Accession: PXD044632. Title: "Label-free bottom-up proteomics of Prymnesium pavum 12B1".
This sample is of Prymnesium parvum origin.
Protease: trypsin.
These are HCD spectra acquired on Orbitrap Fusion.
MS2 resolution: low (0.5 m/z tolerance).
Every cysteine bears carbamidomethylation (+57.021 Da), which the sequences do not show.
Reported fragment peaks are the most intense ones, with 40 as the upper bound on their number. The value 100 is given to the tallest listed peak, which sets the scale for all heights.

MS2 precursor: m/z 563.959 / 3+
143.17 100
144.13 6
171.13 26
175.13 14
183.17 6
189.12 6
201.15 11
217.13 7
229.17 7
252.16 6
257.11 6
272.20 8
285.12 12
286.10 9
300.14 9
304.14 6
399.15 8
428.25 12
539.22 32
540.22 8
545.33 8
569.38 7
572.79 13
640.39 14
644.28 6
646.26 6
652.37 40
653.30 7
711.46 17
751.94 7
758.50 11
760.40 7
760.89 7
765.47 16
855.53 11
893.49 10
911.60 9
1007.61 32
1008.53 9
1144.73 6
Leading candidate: GLEVFHNQLLSNYR [firm, 99%]
Modifications: none
Chemical formula: C76H116N22O22
Monoisotopic mass: 1688.8635 Da
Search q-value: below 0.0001
Species: Prymnesium parvum
Fragment annotation:
mz,ion
175.13,y1
539.22,y4
652.37,y5
765.47,y6
893.49,y7
1007.61,y8
1144.73,y9
572.79,y9++
646.26,y10++
760.40,y12++
545.33,y13+++
171.13,b2
300.14,b3
758.50,b13++
143.17,a2
272.20,a3
540.22,y4 iso1
653.30,y5 iso1
1008.53,y8 iso1